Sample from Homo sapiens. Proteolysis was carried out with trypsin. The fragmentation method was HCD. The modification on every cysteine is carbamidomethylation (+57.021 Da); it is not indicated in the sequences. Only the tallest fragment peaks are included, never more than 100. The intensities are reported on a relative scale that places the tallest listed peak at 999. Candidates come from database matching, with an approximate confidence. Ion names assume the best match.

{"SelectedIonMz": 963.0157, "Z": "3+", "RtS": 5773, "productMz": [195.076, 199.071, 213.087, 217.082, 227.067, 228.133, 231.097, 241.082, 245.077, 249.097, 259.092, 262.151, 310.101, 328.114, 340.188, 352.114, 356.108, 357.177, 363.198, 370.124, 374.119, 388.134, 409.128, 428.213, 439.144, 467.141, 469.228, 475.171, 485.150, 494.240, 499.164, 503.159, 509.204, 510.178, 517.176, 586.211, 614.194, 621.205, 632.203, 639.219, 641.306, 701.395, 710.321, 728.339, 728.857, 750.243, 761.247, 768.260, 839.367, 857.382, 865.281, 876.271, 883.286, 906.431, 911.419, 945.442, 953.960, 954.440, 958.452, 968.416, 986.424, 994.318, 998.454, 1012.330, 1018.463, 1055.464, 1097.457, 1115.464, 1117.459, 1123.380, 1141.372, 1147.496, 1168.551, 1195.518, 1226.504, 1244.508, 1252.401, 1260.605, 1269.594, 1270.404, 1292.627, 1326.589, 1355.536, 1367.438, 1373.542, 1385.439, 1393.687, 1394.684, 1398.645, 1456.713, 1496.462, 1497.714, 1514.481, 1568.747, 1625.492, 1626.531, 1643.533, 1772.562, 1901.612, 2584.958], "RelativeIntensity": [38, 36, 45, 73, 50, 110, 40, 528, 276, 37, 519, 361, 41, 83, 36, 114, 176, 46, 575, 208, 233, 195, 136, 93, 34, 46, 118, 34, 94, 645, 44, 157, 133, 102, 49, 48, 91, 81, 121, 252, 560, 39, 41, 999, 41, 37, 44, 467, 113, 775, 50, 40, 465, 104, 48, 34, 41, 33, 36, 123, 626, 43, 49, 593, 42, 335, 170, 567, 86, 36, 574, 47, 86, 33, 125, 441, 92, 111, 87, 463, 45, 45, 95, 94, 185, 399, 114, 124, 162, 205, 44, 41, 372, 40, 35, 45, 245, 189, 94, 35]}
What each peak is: 262.15: y_2 +SR, 363.20: y_3 +T, 494.24: y_4 +M, 641.31: y_5 +F, 728.34: y_6 +S, 857.38: y_7 +E, 986.42: y_8 +E, 1115.46: y_9 +E, 1244.51: y_10 +E, 1373.54: y_11 +E, 249.10: b_2 +[Gln->pyro-Glu]-QH, 409.13: b_3 +C, 510.18: b_4 +T, 639.22: b_5 +E, 768.26: b_6 +E, 883.29: b_7 +D, 1012.33: b_8 +E, 1141.37: b_9 +E, 1270.40: b_10 +E, 1385.44: b_11 +D, 1514.48: b_12 +E, 1643.53: b_13 +E, 1772.56: b_14 +E, 1901.61: b_15 +E, 710.32: y_6-H2O, 839.37: y_7-H2O, 968.42: y_8-H2O, 1097.46: y_9-H2O, 1226.50: y_10-H2O, 1355.54: y_11-H2O, 621.21: b_5-H2O, 750.24: b_6-H2O, 865.28: b_7-H2O, 994.32: b_8-H2O, 1252.40: b_10-H2O, 1367.44: b_11-H2O, 1496.46: b_12-H2O, 199.07: int(ES-H2O), 213.09: int(TE-H2O), 217.08: int(ES), 227.07: int(ED-H2O), 231.10: int(TE), 241.08: int(EE-H2O), 245.08: int(ED), 259.09: int(EE), 356.11: int(EED-H2O), 370.12: int(EEE-H2O), 374.12: int(EED), 388.13: int(EEE), 503.16: int(EEDE), 517.18: int(EEEE)
Call: [Gln->pyro-Glu]-QHCTEEDEEEDEEEEEESFMTSR (prob. 0.99)
Modified residues: cyclisation to pyroglutamate on the N-terminus; Chemical formula: C113H163N29O56S2; Calculated mass: 2886.0240 Da; Bonds covered: 20 of 22; From protein: Serine/threonine-protein phosphatase 4 regulatory subunit 2 (PPP4R2, Q9NY27); Position in protein: 294-316; Protein's organism: Homo sapiens; Residues the ladder does not order: Q1-H2, S22-R23